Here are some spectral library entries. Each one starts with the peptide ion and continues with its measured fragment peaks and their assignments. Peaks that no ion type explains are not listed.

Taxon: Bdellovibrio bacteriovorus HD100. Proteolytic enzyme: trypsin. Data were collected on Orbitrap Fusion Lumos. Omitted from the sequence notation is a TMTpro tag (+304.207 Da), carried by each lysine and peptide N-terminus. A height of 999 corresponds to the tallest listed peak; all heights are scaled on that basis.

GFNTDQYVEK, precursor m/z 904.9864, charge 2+
839.420  999 <b5>
451.319  983 <y1>
580.361  692 <y2>
1131.544  613 <b7 iso1>
679.430  546 <y3>
967.479  515 <b6>
1130.538  496 <b7>
305.214  457 <tag ion>
362.236  381 <b1>
842.490  380 <y4>
971.556  366 <y5 iso1>
623.346  354 <b3>
970.550  312 <y5>
509.303  275 <b2>
1358.651  244 <b9>
1229.606  243 <b8>
724.393  209 <b4>
953.527  205 <y5-NH3>
481.308  187 <a2>
1102.546  181 <a7>
1085.572  107 <y6>
1301.672  95 <y8 iso1>
696.399  83 <a4>
562.354  76 <y2-H2O>
1300.666  70 <y8>
Confidence: 99%

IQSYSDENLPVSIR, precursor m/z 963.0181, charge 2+
418.297  999 <b1>
927.521  757 <y8>
1507.727  615 <y13>
390.303  527 <a1>
571.354  505 <y5>
546.356  469 <b2>
1379.666  379 <y12>
954.507  327 <prec-NH3++>
305.214  319 <tag ion>
1241.594  316 <b8>
998.503  296 <b6>
554.330  264 <y5-NH3>
1292.647  248 <y11>
1620.820  233 <b12-NH3>
1129.591  230 <y10>
954.021  201 <prec-H2O++>
Confidence: 99%